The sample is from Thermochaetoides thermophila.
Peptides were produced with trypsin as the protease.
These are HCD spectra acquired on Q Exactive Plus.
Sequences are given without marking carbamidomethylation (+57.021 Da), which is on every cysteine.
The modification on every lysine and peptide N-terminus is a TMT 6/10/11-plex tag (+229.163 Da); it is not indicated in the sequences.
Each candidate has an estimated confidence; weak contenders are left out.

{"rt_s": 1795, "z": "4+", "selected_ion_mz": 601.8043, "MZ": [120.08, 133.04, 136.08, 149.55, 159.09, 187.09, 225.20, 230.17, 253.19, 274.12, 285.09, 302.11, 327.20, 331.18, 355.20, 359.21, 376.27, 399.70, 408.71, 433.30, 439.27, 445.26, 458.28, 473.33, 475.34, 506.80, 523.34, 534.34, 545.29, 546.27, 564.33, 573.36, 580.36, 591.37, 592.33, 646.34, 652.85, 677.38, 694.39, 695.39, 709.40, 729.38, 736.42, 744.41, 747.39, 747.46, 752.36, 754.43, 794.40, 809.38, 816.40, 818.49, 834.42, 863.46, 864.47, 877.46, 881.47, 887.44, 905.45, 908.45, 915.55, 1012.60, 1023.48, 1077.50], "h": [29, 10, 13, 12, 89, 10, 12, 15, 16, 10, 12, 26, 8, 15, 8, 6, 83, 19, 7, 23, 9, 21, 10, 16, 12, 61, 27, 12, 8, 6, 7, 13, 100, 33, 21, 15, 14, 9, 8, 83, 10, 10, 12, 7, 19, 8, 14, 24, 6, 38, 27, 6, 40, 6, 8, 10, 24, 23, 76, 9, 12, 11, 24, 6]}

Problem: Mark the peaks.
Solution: y1 +K at 376.27, y2 +G at 433.30, y3 +T at 534.34, y4 +G at 591.37, y5 +Y at 754.43, b3 +ASG at 445.26, b4 +F at 592.33, b5 +C at 752.36, b6 +G at 809.38, b7 +V at 908.45, b8 +D at 1023.48, y4-H2O at 573.36, y5-H2O at 736.42, y6-H2O at 864.47, a4 at 564.33, imm. F at 120.08, imm. C(cam) at 133.04, imm. Y at 136.08, imm. W at 159.09, tag ion at 230.17

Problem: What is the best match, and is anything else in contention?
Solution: ASGFCGVDWVDVQYGTGK
Posterior probability: 99%
Other possibilities: none found

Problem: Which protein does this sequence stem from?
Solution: non-specific serine/threonine protein kinase (CTHT_0035130, G0S6P6, Chaetomium thermophilum), residues 255 to 272.